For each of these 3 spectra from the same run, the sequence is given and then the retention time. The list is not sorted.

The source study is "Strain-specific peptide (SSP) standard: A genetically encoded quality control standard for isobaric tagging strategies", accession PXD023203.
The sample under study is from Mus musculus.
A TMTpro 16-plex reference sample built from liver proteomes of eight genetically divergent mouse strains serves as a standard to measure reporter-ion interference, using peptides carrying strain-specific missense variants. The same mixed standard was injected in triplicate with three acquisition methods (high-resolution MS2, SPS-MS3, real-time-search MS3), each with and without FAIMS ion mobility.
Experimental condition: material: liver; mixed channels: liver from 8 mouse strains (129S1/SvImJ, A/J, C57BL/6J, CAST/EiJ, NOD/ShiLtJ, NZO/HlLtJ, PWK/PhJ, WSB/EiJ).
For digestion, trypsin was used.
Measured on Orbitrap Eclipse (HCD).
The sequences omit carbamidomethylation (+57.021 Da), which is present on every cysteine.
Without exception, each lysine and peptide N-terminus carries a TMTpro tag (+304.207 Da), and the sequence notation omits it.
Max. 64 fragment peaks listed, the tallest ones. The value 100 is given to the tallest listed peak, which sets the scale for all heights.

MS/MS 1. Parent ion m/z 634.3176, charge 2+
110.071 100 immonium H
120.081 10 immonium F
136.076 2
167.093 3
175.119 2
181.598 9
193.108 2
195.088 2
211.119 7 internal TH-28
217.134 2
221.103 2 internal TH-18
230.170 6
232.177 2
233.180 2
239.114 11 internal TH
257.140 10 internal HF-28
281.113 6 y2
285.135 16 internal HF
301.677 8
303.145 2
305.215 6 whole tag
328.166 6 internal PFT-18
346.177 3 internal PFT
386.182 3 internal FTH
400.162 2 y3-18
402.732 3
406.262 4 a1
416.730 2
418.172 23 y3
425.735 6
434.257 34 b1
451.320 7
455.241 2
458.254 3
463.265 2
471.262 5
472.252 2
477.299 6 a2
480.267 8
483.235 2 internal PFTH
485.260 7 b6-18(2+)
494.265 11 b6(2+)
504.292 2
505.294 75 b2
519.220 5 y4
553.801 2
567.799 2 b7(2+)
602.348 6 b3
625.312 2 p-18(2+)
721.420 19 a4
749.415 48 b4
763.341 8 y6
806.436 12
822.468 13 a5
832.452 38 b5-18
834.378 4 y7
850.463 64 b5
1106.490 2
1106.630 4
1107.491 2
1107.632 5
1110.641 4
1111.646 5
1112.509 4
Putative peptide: EAPFTHFD
Estimated probability: 0.99
Could also be: none
Recorded at 61.7 min

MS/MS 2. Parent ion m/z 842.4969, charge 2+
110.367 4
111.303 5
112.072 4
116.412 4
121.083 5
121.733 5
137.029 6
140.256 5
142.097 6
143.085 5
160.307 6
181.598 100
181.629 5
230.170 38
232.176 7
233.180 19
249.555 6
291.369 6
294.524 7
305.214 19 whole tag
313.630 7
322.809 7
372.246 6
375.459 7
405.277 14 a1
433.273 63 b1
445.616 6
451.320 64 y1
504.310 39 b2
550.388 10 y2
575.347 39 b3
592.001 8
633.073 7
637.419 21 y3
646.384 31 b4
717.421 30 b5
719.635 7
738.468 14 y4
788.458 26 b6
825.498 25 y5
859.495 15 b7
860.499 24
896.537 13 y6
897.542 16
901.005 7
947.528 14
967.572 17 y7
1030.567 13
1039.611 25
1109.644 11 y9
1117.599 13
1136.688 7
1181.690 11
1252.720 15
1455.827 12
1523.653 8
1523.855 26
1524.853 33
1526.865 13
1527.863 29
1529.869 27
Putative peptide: QAAAAAASTSVK
Estimated probability: 0.99
Could also be: none
Recorded at 32.5 min

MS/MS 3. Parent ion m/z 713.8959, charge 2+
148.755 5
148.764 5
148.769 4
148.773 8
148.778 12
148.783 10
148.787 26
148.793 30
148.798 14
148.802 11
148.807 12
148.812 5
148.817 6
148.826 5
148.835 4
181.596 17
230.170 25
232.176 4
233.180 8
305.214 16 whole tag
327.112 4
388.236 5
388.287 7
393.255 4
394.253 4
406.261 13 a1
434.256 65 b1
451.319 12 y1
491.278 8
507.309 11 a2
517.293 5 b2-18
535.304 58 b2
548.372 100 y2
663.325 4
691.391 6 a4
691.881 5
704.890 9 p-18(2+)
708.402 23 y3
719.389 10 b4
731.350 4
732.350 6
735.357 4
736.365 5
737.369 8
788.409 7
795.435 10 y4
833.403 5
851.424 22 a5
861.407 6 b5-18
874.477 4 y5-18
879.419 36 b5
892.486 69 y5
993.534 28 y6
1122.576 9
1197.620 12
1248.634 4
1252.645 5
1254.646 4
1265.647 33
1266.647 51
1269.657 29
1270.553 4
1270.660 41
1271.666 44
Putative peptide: ETPSCPK
Estimated probability: 0.99
Could also be: none
Recorded at 16.8 min